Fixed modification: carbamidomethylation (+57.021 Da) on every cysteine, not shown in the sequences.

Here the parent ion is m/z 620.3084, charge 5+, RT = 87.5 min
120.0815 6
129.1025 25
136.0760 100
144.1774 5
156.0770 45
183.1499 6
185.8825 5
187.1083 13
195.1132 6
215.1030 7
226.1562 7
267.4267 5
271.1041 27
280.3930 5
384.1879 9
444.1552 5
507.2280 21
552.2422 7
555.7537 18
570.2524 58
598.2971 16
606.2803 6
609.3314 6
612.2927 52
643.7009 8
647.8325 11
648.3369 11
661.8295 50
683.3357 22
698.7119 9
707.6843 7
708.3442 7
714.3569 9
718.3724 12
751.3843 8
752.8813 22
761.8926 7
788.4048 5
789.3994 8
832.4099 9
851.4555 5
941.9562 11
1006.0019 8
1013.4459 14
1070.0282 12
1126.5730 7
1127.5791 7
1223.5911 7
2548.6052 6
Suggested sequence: DVDFHRNEPIVLSASSDKQLYLGEIDH (confidence 99%)
Modified residues: none
Monoisotopic mass: 3096.5152 Da
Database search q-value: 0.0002
Protein match: U5 small nuclear ribonucleoprotein 40 kDa protein (LOC113503864, A0A7E5WNS6)
Residues whose order the peaks leave open: D1-V2, D3-E8, A14-D17, G23-E24
Fragment matches:
156.08 y1
271.10 y2
384.19 y3
570.25 y5
683.34 y6
215.10 b2
1013.45 b8
507.23 b8(2+)
555.75 b9(2+)
1223.59 b10
612.29 b10(2+)
661.83 b11(2+)
718.37 b12(2+)
761.89 b13(2+)
941.96 b17(2+)
1006.00 b18(2+)
1070.03 b19(2+)
1126.57 b20(2+)
751.38 b20(3+)
552.24 y5-H2O
788.40 b14-H2O(2+)
832.41 b15-NH3(2+)
187.11 a2
120.08 imm. F
136.08 imm. Y

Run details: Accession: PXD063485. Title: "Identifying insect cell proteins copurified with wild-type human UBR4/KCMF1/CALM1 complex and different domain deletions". Sample from Trichoplusia ni. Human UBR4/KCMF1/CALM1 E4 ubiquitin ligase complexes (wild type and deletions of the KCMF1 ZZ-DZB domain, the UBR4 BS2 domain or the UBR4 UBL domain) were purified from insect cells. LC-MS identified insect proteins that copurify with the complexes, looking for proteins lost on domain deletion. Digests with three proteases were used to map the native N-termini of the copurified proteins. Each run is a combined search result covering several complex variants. Sample conditions: strain: High Five cells; material: purified recombinant human UBR4/KCMF1/CALM1 complex with copurified insect proteins; extract: HisTrap affinity and size-exclusion purification. Digestion enzyme: Asp-N. Instrument: Orbitrap Exploris 480 (fragmentation by HCD).